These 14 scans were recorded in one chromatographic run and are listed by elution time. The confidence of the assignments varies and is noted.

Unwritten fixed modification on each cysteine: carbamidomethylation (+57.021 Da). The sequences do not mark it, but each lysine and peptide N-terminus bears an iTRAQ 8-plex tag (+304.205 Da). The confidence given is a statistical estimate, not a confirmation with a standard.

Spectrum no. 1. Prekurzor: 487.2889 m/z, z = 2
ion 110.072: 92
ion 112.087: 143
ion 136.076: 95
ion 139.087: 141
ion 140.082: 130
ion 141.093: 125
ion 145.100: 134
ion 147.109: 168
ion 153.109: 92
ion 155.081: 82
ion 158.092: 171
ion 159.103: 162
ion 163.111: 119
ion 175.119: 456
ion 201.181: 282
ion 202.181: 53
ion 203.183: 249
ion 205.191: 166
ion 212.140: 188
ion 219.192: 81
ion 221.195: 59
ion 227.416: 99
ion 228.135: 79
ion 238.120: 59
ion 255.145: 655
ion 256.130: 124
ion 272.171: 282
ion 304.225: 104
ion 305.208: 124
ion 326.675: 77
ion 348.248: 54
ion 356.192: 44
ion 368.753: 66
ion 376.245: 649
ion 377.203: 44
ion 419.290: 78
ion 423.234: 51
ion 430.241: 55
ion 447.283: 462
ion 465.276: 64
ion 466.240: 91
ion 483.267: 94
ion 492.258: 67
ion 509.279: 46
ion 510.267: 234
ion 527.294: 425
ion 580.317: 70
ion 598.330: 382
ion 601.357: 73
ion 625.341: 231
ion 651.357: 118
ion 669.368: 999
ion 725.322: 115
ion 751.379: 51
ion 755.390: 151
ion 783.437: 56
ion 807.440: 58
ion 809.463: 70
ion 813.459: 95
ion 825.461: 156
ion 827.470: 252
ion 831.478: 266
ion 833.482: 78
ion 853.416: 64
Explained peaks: 175.119 [y1 +R]; 272.171 [y2 +P]; 430.241 [y4 +GT]; 527.294 [y5 +P]; 598.330 [y6 +A]; 376.245 [b1 +A]; 447.283 [b2 +A]; 601.357 [b4 +PG]; 158.092 [y1-NH3]; 255.145 [y2-NH3]; 356.192 [y3-NH3]; 509.279 [y5-H2O]; 510.267 [y5-NH3]; 580.317 [y6-H2O]; 419.290 [a2]; 238.120 [PGT-H2O internal]; 256.130 [PGT internal]; 112.087 [immonium R-NH3]
Assignment: AAPGTPR, probability 85%
Mods: only the fixed ones | Theoretical neutral mass: 972.5659 Da | Species: Capra hircus

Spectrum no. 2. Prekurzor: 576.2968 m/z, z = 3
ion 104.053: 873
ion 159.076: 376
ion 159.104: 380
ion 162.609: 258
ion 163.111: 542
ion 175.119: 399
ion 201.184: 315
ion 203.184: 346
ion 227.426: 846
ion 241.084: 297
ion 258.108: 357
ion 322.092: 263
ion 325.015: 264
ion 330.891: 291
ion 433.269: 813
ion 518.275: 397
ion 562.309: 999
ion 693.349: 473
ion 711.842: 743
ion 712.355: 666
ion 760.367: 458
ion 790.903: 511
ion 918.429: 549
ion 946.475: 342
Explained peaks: nothing assigned
Assignment: no confident match

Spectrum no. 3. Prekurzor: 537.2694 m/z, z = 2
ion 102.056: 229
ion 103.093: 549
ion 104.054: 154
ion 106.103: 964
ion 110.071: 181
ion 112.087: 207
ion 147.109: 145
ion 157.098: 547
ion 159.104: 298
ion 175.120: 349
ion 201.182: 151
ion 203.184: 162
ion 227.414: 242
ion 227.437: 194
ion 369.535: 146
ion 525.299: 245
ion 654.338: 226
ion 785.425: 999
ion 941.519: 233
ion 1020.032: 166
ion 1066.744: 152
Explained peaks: nothing assigned
Assignment: not identified

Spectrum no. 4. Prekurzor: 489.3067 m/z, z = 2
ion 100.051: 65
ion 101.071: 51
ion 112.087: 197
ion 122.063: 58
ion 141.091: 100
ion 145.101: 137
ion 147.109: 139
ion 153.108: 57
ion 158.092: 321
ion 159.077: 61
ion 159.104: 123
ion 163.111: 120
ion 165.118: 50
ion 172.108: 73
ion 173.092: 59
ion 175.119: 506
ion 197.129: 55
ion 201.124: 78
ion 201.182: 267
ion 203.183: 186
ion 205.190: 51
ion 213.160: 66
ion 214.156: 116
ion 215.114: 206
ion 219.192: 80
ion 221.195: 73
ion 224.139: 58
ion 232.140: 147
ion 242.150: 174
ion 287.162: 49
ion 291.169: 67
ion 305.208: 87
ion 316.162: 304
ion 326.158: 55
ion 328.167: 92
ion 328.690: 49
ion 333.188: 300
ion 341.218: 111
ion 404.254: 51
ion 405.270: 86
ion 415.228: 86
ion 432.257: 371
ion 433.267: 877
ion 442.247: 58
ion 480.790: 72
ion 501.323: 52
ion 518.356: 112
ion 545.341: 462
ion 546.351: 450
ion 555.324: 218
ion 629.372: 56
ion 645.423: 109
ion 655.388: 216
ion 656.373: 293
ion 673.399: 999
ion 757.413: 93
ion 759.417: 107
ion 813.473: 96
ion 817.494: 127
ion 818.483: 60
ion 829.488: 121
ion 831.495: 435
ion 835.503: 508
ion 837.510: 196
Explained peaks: 175.119 [y1 +R]; 232.140 [y2 +G]; 432.257 [y4 +SL]; 545.341 [y5 +L]; 433.267 [b2 +AG]; 546.351 [b3 +L]; 158.092 [y1-NH3]; 215.114 [y2-NH3]; 415.228 [y4-NH3]; 518.356 [a3]; 480.790 [parent-NH3++]; 112.087 [immonium R-NH3]
Assignment: AGLSLGR, probability 35%

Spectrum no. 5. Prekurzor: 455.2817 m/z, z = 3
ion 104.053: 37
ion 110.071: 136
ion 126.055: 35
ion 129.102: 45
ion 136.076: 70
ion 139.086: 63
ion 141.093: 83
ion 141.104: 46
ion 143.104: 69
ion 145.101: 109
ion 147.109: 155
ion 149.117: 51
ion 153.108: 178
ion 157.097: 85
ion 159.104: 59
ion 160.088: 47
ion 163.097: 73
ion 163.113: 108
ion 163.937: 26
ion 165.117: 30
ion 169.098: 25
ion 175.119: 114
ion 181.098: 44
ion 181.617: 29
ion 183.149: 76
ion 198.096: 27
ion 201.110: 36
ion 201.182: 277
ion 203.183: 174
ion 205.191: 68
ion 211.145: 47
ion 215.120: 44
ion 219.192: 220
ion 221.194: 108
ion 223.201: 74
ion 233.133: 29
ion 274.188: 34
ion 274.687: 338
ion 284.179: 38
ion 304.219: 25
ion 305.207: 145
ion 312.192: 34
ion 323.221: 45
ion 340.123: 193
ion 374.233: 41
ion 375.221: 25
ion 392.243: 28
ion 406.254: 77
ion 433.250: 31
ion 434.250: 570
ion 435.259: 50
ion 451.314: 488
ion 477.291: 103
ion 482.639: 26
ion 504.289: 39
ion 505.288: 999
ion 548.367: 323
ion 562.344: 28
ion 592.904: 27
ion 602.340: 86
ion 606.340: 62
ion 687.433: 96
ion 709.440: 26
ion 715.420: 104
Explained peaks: 451.314 [y1 +K]; 548.367 [y2 +P]; 274.687 [y2++]; 434.250 [b1 +E]; 505.288 [b2 +A]; 602.340 [b3 +P]; 715.420 [b4 +L]; 406.254 [a1]; 477.291 [a2]; 687.433 [a4]; 312.192 [PLT internal]
Assignment: EAPLTPK, probability 85%
Mods: only the fixed ones | Theoretical neutral mass: 1362.8332 Da | Species: Capra hircus

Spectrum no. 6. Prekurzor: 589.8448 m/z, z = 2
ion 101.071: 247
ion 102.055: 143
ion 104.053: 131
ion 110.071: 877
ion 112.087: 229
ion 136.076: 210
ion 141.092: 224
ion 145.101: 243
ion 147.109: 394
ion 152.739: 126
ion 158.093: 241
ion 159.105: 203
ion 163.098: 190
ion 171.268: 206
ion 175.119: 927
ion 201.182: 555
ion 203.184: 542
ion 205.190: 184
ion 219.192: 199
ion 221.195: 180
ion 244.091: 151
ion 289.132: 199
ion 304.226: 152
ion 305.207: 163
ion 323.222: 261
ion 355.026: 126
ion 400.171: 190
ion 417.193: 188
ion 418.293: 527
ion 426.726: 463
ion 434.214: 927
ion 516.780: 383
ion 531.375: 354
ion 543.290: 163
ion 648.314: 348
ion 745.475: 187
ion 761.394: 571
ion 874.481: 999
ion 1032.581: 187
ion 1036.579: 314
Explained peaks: nothing assigned
Assignment: no reliable match

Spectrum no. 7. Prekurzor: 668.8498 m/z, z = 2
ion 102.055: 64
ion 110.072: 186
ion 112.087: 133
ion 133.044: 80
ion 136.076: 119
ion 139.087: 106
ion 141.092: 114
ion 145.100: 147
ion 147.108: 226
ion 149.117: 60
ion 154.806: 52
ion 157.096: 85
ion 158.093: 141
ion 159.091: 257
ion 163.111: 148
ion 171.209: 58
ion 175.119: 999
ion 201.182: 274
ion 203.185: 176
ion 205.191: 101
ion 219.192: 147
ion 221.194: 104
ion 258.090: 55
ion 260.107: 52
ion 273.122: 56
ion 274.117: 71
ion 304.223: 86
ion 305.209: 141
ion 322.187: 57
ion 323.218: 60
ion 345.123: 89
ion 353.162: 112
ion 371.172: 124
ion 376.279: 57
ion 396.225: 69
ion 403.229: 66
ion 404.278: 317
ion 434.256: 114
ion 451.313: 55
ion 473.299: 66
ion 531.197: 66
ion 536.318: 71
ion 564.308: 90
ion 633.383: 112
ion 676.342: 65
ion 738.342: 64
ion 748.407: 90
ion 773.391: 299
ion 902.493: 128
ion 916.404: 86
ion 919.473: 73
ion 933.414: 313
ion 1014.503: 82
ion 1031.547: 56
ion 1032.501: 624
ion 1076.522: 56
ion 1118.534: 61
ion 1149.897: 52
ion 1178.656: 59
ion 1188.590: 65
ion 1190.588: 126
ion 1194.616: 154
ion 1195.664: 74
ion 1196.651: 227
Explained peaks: 175.119 [y1 +R]; 403.229 [y3 +LD]; 676.342 [y5 +SW]; 773.391 [y6 +P]; 933.414 [y7 +C]; 404.278 [b1 +V]; 564.308 [b2 +C]; 748.407 [b4 +PS]; 158.093 [y1-NH3]; 273.122 [y2-NH3]; 916.404 [y7-NH3]; 376.279 [a1]; 536.318 [a2]; 345.123 [CPS internal]; 353.162 [PSW-H2O internal]; 371.172 [PSW internal]; 531.197 [CPSW internal]; 112.087 [immonium R-NH3]; 133.044 [immonium C(cam)]; 159.091 [immonium W]; 305.209 [tag ion]
Assignment: VCPSWLDR, probability 85%
Mods: only the fixed ones | Theoretical neutral mass: 1335.6912 Da | Species: Capra hircus

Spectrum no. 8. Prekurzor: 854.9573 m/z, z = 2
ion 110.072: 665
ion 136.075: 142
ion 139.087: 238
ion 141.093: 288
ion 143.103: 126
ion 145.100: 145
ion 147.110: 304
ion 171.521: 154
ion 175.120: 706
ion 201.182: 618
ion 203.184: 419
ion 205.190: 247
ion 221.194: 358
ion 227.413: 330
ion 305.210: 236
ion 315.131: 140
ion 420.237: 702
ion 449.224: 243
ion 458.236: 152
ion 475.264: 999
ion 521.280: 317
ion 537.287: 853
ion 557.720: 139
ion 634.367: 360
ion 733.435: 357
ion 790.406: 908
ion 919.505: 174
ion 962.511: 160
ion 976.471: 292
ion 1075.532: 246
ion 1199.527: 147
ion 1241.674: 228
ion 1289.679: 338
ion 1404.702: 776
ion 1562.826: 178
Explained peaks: 175.120 [y1 +R]; 475.264 [y4 +QAT]; 790.406 [y7 +SLD]; 976.471 [y9 +AD]; 1075.532 [y10 +V]; 1289.679 [y12 +TL]; 420.237 [b1 +D]; 521.280 [b2 +T]; 634.367 [b3 +L]; 733.435 [b4 +V]; 919.505 [b6 +AD]; 458.236 [y4-NH3]; 315.131 [DQA internal]
Assignment: DTLVADSLDQATR, probability 90%
Mods: only the fixed ones | Theoretical neutral mass: 1707.8946 Da

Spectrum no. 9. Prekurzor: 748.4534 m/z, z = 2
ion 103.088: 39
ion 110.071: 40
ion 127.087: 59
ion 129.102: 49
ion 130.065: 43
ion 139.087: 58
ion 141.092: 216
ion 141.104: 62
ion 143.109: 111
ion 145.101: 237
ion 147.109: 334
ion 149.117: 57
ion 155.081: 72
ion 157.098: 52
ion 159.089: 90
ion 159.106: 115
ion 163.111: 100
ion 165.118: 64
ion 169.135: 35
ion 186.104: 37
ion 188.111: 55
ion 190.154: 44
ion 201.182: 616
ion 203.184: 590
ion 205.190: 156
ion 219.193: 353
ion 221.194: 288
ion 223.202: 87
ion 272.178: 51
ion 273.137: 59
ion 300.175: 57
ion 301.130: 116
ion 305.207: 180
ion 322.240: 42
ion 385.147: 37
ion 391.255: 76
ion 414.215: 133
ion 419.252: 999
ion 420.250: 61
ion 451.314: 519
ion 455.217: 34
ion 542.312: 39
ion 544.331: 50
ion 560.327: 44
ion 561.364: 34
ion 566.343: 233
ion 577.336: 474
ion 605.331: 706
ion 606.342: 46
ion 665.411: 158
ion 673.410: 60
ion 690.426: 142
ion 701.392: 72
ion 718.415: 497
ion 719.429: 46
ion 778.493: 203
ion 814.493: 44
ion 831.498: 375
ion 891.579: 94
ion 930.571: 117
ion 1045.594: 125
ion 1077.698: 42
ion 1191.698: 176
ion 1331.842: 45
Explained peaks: 451.314 [y1 +K]; 566.343 [y2 +D]; 665.411 [y3 +V]; 778.493 [y4 +L]; 891.579 [y5 +I]; 419.252 [b1 +N]; 605.331 [b2 +W]; 718.415 [b3 +I]; 831.498 [b4 +L]; 930.571 [b5 +V]; 1045.594 [b6 +D]; 701.392 [b3-NH3]; 391.255 [a1]; 577.336 [a2]; 690.426 [a3]; 159.089 [immonium W]
Assignment: NWILVDK, probability 95%
Mods: only the fixed ones | Theoretical neutral mass: 1494.9020 Da

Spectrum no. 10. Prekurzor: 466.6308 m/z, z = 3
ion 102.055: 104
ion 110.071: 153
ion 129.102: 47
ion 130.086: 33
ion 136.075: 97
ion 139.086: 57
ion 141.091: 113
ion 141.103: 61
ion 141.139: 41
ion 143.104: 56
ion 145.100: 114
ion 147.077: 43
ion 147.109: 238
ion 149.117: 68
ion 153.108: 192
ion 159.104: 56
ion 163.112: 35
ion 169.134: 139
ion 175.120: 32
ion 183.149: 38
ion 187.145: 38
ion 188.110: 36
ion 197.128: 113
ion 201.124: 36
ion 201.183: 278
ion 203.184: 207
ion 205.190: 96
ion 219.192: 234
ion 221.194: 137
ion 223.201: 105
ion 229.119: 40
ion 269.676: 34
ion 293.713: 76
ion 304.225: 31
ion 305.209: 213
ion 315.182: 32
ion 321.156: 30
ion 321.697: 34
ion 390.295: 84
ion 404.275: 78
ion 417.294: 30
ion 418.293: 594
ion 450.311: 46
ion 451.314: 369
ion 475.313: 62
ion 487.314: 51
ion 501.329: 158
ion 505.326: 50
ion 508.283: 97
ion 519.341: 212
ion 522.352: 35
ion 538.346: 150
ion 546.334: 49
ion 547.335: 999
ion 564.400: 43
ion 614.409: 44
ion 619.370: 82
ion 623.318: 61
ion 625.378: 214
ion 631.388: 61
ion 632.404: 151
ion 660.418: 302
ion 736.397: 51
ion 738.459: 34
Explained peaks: 451.314 [y1 +K]; 538.346 [y2 +S]; 269.676 [y2++]; 625.378 [y3 +S]; 738.459 [y4 +L]; 418.293 [b1 +L]; 547.335 [b2 +E]; 660.418 [b3 +I]; 390.295 [a1]; 519.341 [a2]; 102.055 [immonium E]; 305.209 [tag ion]
Assignment: LEILSSK, probability 80%

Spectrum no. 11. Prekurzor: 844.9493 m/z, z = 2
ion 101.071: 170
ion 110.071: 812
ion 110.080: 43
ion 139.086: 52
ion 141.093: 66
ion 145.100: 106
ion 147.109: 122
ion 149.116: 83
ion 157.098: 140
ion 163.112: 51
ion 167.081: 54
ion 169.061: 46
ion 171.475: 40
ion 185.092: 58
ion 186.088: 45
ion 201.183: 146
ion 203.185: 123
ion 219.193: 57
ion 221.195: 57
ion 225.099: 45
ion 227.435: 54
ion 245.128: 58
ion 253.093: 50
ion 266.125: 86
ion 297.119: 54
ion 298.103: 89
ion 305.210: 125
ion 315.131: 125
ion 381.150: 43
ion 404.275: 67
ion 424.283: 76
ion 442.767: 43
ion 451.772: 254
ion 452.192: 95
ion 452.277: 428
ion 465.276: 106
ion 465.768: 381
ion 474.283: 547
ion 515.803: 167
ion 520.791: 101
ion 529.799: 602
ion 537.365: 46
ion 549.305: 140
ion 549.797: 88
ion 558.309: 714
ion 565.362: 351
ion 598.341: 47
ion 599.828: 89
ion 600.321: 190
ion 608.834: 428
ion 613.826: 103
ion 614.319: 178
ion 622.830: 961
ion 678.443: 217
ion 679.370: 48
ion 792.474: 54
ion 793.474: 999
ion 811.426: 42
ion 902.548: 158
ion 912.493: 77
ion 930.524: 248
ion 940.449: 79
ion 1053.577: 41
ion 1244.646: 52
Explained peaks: nothing assigned
Assignment: not identified

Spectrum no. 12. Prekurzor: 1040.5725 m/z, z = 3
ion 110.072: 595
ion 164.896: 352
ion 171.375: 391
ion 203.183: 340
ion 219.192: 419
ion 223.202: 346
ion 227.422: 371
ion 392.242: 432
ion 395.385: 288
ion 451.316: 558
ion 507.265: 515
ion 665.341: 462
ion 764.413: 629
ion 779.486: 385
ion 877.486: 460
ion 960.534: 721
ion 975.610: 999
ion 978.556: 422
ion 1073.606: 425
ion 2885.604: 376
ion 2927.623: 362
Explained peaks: 451.316 [y1 +K]; 779.486 [y4 +TNL]; 975.610 [y6 +PV]; 392.242 [b1 +S]; 507.265 [b2 +D]; 665.341 [b4 +AS]; 764.413 [b5 +V]; 877.486 [b6 +L]; 978.556 [b7 +T]; 960.534 [b7-H2O]; 1073.606 [b8-H2O]; 110.072 [immonium H]
Assignment: SDASVLTIPAWDFQATHPVTNLK, probability 90%
Mods: only the fixed ones | Theoretical neutral mass: 3118.6913 Da | Species: Capra hircus

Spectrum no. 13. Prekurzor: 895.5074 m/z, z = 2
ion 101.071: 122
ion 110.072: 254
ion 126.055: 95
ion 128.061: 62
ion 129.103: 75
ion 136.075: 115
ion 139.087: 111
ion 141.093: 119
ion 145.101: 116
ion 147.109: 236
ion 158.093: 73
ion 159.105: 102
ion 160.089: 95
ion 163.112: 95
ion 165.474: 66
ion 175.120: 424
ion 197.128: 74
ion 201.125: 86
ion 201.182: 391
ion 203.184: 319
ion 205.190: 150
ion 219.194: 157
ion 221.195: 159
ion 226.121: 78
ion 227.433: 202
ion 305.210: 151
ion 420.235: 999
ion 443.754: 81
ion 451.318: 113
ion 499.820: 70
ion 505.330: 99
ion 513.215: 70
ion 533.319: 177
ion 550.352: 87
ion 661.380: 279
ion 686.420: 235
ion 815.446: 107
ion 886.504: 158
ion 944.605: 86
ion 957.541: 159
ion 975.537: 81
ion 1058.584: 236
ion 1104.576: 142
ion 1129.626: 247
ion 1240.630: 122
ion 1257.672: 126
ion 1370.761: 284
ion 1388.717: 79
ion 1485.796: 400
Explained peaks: 175.120 [y1 +R]; 686.420 [y6]; 815.446 [y7 +E]; 886.504 [y8 +A]; 443.754 [y8++]; 957.541 [y9 +A]; 1058.584 [y10 +T]; 1129.626 [y11 +A]; 1257.672 [y12 +Q]; 1370.761 [y13 +L]; 420.235 [b1 +D]; 533.319 [b2 +L]; 661.380 [b3 +Q]; 975.537 [b7]; 1104.576 [b8 +E]; 158.093 [y1-NH3]; 1240.630 [y12-NH3]; 505.330 [a2]; 101.071 [immonium Q]; 305.210 [tag ion]
Assignment: DLQATAAELLGVER, probability 90%
Mods: only the fixed ones | Theoretical neutral mass: 1788.9888 Da

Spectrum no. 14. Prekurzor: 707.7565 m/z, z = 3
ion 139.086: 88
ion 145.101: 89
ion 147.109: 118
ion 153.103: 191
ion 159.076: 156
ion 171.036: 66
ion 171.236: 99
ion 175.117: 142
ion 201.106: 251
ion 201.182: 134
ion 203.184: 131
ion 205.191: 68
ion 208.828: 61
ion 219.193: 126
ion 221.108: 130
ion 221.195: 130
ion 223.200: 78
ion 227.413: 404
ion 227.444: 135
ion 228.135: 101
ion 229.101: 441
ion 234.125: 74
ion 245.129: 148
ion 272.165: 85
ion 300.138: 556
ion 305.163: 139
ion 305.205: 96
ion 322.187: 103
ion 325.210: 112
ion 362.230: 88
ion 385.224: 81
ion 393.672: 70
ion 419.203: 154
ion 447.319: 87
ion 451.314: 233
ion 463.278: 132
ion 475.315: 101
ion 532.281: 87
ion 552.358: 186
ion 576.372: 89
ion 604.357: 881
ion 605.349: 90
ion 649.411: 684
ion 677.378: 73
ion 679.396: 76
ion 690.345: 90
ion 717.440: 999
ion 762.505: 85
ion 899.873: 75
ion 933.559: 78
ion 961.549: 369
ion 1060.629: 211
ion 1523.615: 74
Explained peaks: 451.314 [y1 +K]; 552.358 [y2 +T]; 649.411 [y3 +P]; 325.210 [y3++]; 762.505 [y4 +L]; 362.230 [b1 +G]; 475.315 [b2 +L]; 604.357 [b3 +E]; 717.440 [b4 +I]; 961.549 [b6 +PF]; 1060.629 [b7 +V]; 447.319 [a2]; 933.559 [a6]; 201.106 [PM-CO internal]; 229.101 [PM internal]; 300.138 [PMA internal]
Assignment: GLEIPFVPMALPTK, probability 99%
Mods: only the fixed ones | Theoretical neutral mass: 2120.2529 Da | Species: Capra hircus

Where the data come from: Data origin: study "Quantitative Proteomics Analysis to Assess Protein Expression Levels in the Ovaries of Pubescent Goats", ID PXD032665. organism=Capra hircus. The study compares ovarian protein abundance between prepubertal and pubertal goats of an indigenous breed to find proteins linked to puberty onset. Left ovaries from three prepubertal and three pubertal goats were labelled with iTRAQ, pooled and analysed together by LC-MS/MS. Experimental condition: strain: Anhui white goat; material: ovary; itraq mix: prepubertal and pubertal ovaries. Digestion enzyme: trypsin. The spectra were recorded on Q Exactive HF.